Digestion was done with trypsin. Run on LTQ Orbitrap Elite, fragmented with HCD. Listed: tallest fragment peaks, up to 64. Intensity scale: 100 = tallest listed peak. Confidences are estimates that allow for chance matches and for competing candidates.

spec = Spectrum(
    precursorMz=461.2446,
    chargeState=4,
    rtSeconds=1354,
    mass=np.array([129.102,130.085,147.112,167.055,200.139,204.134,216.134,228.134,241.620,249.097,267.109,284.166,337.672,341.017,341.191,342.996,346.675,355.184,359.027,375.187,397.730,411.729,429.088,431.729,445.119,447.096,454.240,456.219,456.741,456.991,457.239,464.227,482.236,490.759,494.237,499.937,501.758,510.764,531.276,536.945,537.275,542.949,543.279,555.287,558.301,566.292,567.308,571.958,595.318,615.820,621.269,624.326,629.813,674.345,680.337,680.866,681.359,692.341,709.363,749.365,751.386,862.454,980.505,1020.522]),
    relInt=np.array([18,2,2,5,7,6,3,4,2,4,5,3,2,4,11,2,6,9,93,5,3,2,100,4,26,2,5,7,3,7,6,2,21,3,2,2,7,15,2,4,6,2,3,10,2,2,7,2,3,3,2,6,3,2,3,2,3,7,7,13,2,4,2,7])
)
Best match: SKEHINIGTIGHVDHGK
Posterior probability: 99%
Competing matches: -
Molecular formula: C79H128N26O25 | Precursor error: -2.8 ppm | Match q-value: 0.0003 | Residues the ladder does not order: S1-K2, G8-T9
Peak assignments: 129.10: y1-18 | 130.09: y1-17 | 147.11: y1 | 200.14: internal IN-28 | 204.13: y2 | 216.13: b2 | 228.13: internal IN | 241.62: b4^2 | 249.10: internal EH-18 | 267.11: internal EH | 337.67: y6-18^2 | 341.19: y3 | 346.68: y6^2 | 355.18: b6^2 | 375.19: y7^2 | 411.73: b7^2 | 431.73: y8^2 | 454.24: a4 | 456.22: y4 | 456.74: parent-18^4 | 456.99: parent-17^4 | 457.24: parent-17^4+i | 464.23: b4-18 | 482.24: b4 | 490.76: b9^2 | 494.24: internal EHIN | 499.94: y14^3 | 501.76: y10-18^2 | 510.76: y10^2 | 537.28: y5-18 | 542.95: y15^3 | 543.28: y15^3+i | 555.29: y5 | 558.30: y11-18^2 | 567.31: y11^2 | 595.32: b5 | 615.82: y12-17^2 | 624.33: y12^2 | 674.35: y6-18 | 680.87: y13^2 | 692.34: y6 | 709.36: b6 | 749.37: y7 | 751.39: b14^2 | 862.45: y8 | 980.51: b9 | 1020.52: y10